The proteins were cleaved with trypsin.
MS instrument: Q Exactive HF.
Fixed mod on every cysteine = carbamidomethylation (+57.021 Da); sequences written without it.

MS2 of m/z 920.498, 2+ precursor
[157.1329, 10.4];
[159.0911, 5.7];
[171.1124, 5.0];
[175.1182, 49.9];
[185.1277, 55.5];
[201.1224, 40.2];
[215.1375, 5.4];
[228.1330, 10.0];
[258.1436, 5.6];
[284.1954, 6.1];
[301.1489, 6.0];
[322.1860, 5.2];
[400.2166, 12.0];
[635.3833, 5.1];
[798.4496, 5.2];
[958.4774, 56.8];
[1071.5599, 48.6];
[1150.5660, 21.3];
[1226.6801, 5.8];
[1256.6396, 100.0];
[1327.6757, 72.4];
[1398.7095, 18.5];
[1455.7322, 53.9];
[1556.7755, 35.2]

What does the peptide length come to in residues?
A total of 17 residues.

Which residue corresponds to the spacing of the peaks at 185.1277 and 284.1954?
The difference is 99.0677, which corresponds to valine (V), residue mass 99.0684.

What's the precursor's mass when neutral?
Multiplying (m/z − 1.00728) by 2 gives a neutral mass of 1838.981 Da.

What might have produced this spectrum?
IAVTGAAGQICYSLLFR [confident, 99%]

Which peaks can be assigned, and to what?
157.1329: a2
171.1124: internal AV
175.1182: y1
185.1277: b2
201.1224: internal VT
258.1436: internal VTG
284.1954: b3
301.1489: internal TGAA
322.1860: y2
635.3833: y5
798.4496: y6
958.4774: y7
1071.5599: y8
1256.6396: y10
1327.6757: y11
1398.7095: y12
1455.7322: y13
1556.7755: y14

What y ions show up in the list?
y1, y2, y5, y6, y7, y8, y10, y11, y12, y13 and y14.

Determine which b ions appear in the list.
b2 and b3.

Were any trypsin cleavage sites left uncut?
No site was missed.